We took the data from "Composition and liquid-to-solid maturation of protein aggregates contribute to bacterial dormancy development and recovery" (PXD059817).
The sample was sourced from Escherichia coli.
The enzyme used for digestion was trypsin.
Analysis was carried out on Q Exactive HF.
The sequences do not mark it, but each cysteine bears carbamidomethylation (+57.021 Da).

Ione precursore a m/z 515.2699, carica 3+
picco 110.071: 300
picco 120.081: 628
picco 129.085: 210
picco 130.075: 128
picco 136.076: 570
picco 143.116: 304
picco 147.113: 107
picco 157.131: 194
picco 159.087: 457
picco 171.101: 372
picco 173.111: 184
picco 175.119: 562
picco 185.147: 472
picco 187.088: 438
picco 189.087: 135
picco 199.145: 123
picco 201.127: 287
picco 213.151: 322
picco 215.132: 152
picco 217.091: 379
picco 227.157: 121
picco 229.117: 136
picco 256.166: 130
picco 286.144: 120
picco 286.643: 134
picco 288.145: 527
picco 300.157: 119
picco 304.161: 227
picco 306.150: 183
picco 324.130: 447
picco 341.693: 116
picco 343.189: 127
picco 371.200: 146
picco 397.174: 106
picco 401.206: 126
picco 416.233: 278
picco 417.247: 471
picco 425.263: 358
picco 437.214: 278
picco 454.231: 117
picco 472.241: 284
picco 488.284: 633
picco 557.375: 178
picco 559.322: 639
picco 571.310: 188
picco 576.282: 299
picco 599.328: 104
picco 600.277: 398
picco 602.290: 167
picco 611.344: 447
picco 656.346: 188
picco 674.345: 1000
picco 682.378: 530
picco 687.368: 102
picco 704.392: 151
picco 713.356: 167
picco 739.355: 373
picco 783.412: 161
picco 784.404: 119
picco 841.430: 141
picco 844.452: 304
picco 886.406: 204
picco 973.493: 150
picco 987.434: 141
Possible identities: {"TDALAVEGLDAAIER": 0.99}
Modifications: none | Formula: C65H110N18O25 | Backbone bonds with an ion: 10 of 14 | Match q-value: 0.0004 | Measured neutral mass: 1542.788 Da
Fragment ions: 175.119 y1 +R | 304.161 y2 +E | 417.247 y3 +I | 488.284 y4 +A | 559.322 y5 +A | 674.345 y6 +D | 844.452 y8 +GL | 973.493 y9 +E | 401.206 b4 | 472.241 b5 +A | 571.310 b6 +V | 656.346 y6-H2O | 713.356 y14-NH3++ | 454.231 b5-H2O | 739.355 b8-H2O | 189.087 a2 | 256.166 int(ALA) | 300.157 int(DAL)